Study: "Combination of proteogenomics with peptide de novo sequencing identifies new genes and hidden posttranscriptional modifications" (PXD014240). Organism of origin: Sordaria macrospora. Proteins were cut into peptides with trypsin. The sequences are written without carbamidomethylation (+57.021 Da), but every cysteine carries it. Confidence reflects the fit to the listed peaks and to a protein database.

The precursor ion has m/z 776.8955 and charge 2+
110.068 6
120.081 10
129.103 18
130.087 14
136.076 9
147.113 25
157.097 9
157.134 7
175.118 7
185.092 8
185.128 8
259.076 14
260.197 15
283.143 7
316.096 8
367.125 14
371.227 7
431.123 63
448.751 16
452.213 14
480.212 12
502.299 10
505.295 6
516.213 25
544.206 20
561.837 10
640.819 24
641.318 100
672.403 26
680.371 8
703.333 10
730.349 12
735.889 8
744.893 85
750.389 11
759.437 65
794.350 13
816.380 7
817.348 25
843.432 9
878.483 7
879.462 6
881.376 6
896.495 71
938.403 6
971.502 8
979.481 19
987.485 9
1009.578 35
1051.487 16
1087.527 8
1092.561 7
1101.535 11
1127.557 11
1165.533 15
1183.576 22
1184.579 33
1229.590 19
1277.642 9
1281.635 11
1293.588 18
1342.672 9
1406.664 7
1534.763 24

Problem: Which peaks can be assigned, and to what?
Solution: 129.103 = y1-H2O, 130.087 = y1-NH3, 147.113 = y1, 259.076 = b2, 260.197 = y2, 316.096 = b3, 367.125 = b4-CH4SO, 371.227 = y3-NH3, 431.123 = b4, 448.751 = y8 2+, 480.212 = b5-CH4SO, 502.299 = y4, 505.295 = y9 2+, 516.213 = a5, 544.206 = b5, 561.837 = y10 2+, 672.403 = y6, 730.349 = b7-CH4SO, 744.893 = parent-CH4SO 2+, 759.437 = y7, 794.350 = b7, 878.483 = y8-H2O, 879.462 = y8-NH3, 881.376 = b8, 896.495 = y8, 938.403 = b9, 987.485 = b10-CH4SO, 1009.578 = y9, 1051.487 = b10, 1101.535 = b11-CH4SO, 1165.533 = b11, 1229.590 = b12-CH4SO, 1293.588 = b12, 1342.672 = b13-CH4SO, 1406.664 = b13

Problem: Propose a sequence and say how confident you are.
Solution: (-17.03)-QM(+15.99)GDILHSGLNQLK [99%]

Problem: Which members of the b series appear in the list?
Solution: b2, b3, b4, b5, b7, b8, b9, b10, b11, b12 and b13.

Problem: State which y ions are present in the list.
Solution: y1, y2, y4, y6, y7, y8, y9 and y10.

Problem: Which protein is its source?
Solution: 2,2-dialkylglycine decarboxylase (SMACR_07315, A0A8S8ZDS0), residues 420 to 433.

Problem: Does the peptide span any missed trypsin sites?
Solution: Missed cleavages: none.